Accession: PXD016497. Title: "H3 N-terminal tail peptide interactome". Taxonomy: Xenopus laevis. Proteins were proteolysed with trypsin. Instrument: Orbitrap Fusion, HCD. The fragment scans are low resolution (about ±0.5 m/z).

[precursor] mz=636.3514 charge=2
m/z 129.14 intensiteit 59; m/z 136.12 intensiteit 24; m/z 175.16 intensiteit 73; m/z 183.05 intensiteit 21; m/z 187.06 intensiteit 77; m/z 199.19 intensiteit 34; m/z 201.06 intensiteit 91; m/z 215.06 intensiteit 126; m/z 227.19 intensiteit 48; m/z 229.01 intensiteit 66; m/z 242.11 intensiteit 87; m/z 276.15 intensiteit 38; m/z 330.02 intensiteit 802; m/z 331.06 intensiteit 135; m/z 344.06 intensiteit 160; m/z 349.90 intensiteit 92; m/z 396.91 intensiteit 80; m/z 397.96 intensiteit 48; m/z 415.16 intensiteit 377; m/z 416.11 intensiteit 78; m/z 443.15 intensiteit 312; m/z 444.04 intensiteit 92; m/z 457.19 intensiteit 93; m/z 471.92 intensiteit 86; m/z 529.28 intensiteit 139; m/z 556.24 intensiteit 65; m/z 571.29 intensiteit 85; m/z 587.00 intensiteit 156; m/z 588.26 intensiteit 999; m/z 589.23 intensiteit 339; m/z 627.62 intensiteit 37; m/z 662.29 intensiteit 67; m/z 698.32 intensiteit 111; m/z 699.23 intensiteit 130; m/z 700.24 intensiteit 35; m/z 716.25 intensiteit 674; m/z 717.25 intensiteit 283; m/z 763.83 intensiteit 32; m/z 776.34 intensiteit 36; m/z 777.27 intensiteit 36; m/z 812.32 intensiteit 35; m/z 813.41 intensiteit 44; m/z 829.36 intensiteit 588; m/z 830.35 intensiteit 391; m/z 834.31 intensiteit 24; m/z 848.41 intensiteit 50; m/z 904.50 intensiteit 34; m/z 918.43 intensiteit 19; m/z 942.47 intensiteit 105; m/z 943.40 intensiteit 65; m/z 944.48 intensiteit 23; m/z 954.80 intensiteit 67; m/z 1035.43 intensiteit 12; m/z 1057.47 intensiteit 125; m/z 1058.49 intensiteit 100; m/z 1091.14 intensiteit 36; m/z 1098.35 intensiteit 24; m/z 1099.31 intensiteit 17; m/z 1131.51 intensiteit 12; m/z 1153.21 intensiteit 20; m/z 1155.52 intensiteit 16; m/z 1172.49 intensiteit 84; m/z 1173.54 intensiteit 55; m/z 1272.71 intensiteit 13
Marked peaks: 175.16: y1 +R | 276.15: y2 +T | 588.26: y5 +PSK | 716.25: y6 +Q | 829.36: y7 +I | 942.47: y8 +I | 471.92: y8 2+ | 1057.47: y9 +D | 529.28: y9 2+ | 1172.49: y10 +D | 587.00: y10 2+ | 215.06: b2 +VD | 330.02: b3 +D | 443.15: b4 +I | 556.24: b5 +I | 571.29: y5-NH3 | 698.32: y6-H2O | 699.23: y6-NH3 | 349.90: y6-H2O 2+ | 812.32: y7-NH3 | 1155.52: y10-NH3 | 187.06: a2 | 415.16: y7 2+ or a4 | 444.04: b4 isotope | 589.23: y5 isotope | 700.24: y6-NH3 isotope | 717.25: y6 isotope | 830.35: y7 isotope | 943.40: y8 isotope | 1058.49: y9 isotope | 1173.54: y10 isotope
Top candidate: VDDIIQPSKTR
Confidence: high, 99%
Chemical formula: C54H94N16O19 | Bond coverage: 8 of 10 | Measured neutral mass: 1270.688 Da | Peptide ends: one end was not made by the enzyme | Order not fixed by the main ion series: P7-K9